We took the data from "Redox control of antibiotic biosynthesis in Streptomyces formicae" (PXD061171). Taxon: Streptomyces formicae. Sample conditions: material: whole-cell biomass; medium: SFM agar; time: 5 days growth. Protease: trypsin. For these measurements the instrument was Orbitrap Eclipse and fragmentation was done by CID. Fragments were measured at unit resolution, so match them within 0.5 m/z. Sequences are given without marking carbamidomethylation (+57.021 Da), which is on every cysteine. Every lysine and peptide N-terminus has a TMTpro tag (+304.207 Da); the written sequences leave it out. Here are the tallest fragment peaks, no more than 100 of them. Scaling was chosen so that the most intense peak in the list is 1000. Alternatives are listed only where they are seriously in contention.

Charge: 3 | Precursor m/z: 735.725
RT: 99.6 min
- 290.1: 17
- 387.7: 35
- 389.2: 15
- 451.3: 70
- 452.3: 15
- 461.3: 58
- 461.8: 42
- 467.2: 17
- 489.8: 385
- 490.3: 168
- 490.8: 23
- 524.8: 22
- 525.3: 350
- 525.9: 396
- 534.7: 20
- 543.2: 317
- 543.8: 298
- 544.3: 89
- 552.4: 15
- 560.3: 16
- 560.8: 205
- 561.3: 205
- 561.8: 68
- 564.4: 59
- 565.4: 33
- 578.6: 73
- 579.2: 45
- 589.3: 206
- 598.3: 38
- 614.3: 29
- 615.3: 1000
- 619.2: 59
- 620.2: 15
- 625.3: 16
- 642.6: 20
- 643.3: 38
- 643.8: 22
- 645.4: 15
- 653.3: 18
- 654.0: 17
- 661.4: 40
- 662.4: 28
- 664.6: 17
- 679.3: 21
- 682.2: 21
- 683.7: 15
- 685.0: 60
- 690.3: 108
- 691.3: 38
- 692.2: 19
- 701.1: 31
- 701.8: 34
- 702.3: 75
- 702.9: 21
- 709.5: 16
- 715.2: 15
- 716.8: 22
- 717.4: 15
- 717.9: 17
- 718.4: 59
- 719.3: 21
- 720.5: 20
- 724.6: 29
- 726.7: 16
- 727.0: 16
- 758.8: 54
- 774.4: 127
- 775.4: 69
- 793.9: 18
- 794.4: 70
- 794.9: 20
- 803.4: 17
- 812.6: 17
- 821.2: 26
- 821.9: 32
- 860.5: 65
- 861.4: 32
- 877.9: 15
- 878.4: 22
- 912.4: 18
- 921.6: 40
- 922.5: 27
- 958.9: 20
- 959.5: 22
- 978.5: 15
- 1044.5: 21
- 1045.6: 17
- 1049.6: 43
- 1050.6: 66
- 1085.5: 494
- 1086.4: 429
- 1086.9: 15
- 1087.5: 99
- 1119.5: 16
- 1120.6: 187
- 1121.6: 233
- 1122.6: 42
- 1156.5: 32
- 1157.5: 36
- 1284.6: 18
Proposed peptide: VAWLFGAAPQGLADDVDR
Estimated confidence: very high, 99%
Modifications: only the fixed ones
Chemical formula: C94[13C]7H154N24[15N]2O29
Calculated mass: 2204.1551 Da
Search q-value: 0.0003
Species: Streptomyces formicae
Residues the ladder does not order: V1-W3, P9-Q10, G11-L12, D14-R18
Ion assignments: b6^2 = 489.8, b7^2 = 525.3, y10^2 = 543.2, b8^2 = 561.3, y12^2 = 614.3, y5 = 619.2, y5 M+1 = 620.2, b3 = 661.4, y6 = 690.3, y6 M+1 = 691.3, b4 = 774.4, b4 M+1 = 775.4, y8 = 860.5, y8 M+1 = 861.4, b5 = 921.6, b5 M+1 = 922.5, b7 = 1049.6, y10 = 1085.5, y10 M+1 = 1086.4, b8 = 1120.6, y11 = 1156.5